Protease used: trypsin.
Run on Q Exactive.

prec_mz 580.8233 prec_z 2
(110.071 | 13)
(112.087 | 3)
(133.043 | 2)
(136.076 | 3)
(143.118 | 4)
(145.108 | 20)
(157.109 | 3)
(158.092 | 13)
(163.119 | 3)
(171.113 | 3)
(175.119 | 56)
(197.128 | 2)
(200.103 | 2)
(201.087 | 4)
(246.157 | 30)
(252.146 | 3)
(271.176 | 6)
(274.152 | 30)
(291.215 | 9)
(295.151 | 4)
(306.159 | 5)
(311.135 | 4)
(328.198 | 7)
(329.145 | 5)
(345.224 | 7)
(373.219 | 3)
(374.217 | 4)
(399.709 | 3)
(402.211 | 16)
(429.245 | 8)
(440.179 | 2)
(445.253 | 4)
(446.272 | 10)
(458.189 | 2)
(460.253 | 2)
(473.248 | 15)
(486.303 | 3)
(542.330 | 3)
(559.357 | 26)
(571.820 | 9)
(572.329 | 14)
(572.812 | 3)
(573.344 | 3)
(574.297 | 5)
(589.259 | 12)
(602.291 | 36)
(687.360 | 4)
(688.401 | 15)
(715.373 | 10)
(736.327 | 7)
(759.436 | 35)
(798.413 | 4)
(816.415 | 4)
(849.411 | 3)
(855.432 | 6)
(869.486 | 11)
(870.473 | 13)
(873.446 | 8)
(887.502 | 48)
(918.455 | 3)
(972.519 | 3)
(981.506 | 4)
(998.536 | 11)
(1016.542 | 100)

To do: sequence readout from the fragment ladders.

Precursor at m/z 580.8233 and 2+, hence neutral mass 1159.632 Da.

Take water plus a proton (19.018) as the start and read the y series from the C-terminus:
y1 175.119: +156.101 = R
y3 345.224: +170.105 = tentatively A + V, or G + L/I, order unknown
y4 446.272: +101.048 = T
y5 559.357: +113.085 = L/I
y6 688.401: +129.044 = E
y7 759.436: +71.035 = A
y8 887.502: +128.066 = Q
MH+ minus the last y ion: 273.14 = E with the terminal +144.10

Start at 1.007 (a proton) and follow the b series from the N-terminus:
b1 274.152: +273.145 = E with the terminal +144.10
b2 402.211: +128.059 = Q
b3 473.248: +71.037 = A
b4 602.291: +129.043 = E
b5 715.373: +113.082 = L/I
b6 816.415: +101.042 = T
b7 873.446: +57.031 = G
Subtract the last b ion from the whole peptide (MH+, less water): 269.18 = tentatively L/I + R, order unknown

Joining the ladders at b 873.446 and y 175.119: 113.08 = L/I

The matched sequence, [+144.1021]-EQAELTGLR, has a theoretical mass of 1159.632 Da. Note that the steps do not separate L from I.

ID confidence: near certain, 99%
Labelled peaks: y1 at 175.119; y3 at 345.224; y4 at 446.272; y5 at 559.357; y6 at 688.401; y7 at 759.436; y8 at 887.502; b1 at 274.152; b2 at 402.211; b3 at 473.248; b4 at 602.291; b5 at 715.373; b6 at 816.415; b7 at 873.446; y1-H2O at 157.109; y1-NH3 at 158.092; y2-NH3 at 271.176; y3-NH3 at 328.198; y4-NH3 at 429.245; y5-NH3 at 542.330; y8-H2O at 869.486; y8-NH3 at 870.473; b6-H2O at 798.413; b7-H2O at 855.432; a1 at 246.157; a2 at 374.217; a3 at 445.253; a4 at 574.297; p-H2O++ at 571.820; int. GL-CO at 143.118; int. GL at 171.113; int. QA at 200.103; int. AE at 201.087; int. QAE-H2O at 311.135; int. QAE at 329.145; R-NH3 immonium at 112.087; tag ion at 145.108